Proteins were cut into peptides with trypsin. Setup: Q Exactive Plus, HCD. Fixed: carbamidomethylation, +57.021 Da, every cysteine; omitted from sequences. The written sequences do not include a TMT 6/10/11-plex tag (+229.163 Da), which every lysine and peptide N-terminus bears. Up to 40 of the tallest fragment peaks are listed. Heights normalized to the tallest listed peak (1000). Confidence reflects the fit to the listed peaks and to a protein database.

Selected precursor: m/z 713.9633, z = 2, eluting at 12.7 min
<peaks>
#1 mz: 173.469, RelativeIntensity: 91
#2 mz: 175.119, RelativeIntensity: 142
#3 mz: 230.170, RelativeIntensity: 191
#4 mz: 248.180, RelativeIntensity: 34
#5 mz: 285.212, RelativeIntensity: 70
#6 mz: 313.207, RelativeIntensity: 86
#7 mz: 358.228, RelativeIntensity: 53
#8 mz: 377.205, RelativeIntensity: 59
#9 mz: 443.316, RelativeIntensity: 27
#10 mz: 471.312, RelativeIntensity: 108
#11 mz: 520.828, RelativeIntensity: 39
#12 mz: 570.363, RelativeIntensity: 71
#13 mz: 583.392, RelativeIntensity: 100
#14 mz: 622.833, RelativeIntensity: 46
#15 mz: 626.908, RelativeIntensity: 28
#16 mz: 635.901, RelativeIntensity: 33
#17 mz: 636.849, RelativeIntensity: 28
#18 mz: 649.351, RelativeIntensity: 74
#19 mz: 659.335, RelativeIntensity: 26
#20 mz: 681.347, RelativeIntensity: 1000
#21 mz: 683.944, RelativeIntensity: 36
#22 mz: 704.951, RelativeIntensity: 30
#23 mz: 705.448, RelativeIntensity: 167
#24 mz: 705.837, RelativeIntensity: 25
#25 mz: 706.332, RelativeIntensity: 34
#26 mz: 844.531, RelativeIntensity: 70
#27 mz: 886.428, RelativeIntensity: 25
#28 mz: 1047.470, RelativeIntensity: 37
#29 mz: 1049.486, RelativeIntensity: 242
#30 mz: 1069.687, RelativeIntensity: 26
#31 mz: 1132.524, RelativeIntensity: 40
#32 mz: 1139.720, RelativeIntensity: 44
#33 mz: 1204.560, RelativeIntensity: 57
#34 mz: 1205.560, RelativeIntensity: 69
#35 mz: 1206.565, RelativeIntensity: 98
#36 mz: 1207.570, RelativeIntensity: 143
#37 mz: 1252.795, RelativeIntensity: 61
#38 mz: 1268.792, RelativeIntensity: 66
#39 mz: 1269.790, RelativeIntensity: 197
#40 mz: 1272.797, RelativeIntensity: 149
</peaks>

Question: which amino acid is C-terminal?
R = arginine.

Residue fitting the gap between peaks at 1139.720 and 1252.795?
The separation is 113.075, consistent with leucine or isoleucine (L/I) at residue mass 113.084.

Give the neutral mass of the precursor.
The neutral mass is 1425.912 Da, from (m/z − 1.00728) × 2.

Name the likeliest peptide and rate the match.
QKEPVVLR (fairly high)

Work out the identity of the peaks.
[(175.119, "y1"), (583.392, "y5"), (1069.687, "y7"), (358.228, "b1"), (844.531, "b3"), (520.828, "b5²⁺"), (1139.720, "b6"), (570.363, "b6²⁺"), (1252.795, "b7"), (626.908, "b7²⁺"), (704.951, "p-H2O²⁺"), (705.448, "p-NH3²⁺"), (230.170, "tag ion")]

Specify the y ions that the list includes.
y1, y5 and y7.